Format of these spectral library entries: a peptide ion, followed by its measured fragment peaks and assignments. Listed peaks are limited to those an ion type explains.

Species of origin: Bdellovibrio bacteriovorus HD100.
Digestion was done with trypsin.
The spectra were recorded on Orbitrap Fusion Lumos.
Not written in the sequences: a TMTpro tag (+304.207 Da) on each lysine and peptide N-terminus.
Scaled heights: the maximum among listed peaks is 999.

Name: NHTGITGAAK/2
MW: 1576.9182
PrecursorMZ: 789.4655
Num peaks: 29
305.22 190 tag ion
419.26 999 b1
451.32 607 y1
522.36 506 y2
528.32 497 a2
556.32 829 b2
580.34 165 y9^2+
593.40 176 y3
629.37 98 a3
650.41 646 y4
657.36 563 b3
696.38 86 b4-18
714.38 531 b4
751.46 941 y5
780.46 775 p-18^2+
780.95 788 p-17^2+
799.48 301 a5
827.47 700 b5
864.56 226 y6
910.51 263 b6-18
921.57 799 y7
928.52 258 b6
985.55 141 b7
1022.61 785 y8
1056.58 439 b8
1110.59 82 b9-17
1127.61 410 b9
1141.68 104 y9-18
1159.68 400 y9
Match confidence: 0.99

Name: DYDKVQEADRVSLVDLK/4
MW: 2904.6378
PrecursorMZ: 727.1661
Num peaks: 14
305.21 125 tag ion
420.24 301 b1
451.32 308 y1
564.40 680 y2
565.82 222 b4^2+
610.33 164 b10^3+
615.35 299 b5^2+
617.40 416 y8^2+
698.33 309 b3
736.78 452 y14^3+
781.42 999 b15^3+
829.47 303 y16^3+
836.94 206 b9^2+
1171.62 350 b15^2+
Match confidence: 0.99